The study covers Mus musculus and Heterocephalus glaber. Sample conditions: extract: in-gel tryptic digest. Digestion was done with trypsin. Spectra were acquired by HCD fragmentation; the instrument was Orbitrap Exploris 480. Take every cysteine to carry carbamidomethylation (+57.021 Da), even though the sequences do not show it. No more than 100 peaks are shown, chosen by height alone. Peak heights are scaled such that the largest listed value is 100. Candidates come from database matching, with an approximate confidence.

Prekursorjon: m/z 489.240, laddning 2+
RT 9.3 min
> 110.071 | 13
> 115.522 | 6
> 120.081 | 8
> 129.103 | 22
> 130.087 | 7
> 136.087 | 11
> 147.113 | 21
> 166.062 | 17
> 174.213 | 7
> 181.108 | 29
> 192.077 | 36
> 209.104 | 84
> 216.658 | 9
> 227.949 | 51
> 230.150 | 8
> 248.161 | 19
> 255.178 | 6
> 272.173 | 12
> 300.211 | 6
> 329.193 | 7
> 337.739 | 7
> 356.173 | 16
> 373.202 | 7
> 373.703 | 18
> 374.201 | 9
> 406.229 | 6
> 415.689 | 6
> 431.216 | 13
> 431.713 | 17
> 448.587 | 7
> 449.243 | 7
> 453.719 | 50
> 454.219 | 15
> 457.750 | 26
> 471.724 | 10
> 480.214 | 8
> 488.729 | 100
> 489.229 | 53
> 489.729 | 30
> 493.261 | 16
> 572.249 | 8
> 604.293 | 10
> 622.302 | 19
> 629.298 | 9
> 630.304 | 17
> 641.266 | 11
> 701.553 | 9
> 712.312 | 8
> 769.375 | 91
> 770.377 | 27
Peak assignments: immonium H at 110.071, immonium F at 120.081, y1-18 at 129.103, y1-17 at 130.087, y1 at 147.113, a2 at 181.108, b2 at 209.104, y2-18 at 230.150, y2 at 248.161, b3 at 356.173, y4 at 406.229, y8^2+ at 453.719, y8^2+ isotope at 454.219, y5 at 493.261, b5 at 572.249, y6-18 at 604.293, y6 at 622.302, b6-18 at 641.266, b7-18 at 712.312, y7 at 769.375, y7 isotope at 770.377
Likeliest peptide: AHFESSATK [confident, 99%]
Mods: none | Molecular formula: C42H64N12O15 | Theoretical neutral mass: 976.4614 Da | Explained intensity: 49% | Measured neutral mass: 976.465 Da | Order not shown by the fragments: S6-A7